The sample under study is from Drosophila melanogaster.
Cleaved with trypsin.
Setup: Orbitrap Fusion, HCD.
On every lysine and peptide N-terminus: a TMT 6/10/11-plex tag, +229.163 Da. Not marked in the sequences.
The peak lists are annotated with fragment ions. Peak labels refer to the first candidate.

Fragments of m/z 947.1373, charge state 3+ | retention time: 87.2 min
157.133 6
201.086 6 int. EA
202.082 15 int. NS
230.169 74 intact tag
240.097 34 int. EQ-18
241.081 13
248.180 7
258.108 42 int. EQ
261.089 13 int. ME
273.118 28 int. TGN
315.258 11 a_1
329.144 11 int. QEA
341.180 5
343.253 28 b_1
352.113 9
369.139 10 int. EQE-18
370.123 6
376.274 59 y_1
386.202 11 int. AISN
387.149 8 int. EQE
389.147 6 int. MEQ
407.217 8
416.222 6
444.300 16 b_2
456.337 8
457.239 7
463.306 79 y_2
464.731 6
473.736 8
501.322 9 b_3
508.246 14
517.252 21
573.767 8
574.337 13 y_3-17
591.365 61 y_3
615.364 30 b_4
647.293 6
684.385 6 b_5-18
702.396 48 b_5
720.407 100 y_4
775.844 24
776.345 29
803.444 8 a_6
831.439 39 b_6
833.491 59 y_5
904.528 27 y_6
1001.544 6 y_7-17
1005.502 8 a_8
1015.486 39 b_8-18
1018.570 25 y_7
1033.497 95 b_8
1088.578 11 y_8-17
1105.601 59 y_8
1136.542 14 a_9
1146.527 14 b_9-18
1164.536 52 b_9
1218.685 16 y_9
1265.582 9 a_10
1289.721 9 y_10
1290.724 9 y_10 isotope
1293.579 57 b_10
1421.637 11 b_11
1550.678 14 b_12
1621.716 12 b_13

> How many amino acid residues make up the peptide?
22 residues in total.

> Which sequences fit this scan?
LTGNSEDSMEQEAISNAIEQSK
Confidence in the match: 0.99
Runners-up: none in contention

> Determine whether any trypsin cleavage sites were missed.
Zero missed sites.

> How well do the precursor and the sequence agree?
Since the calculated m/z is 947.1392, the error works out to -2.0 ppm.

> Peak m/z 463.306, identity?
At m/z 463.306: y_2, corresponding to the last 2 residues (SK), charge 1+.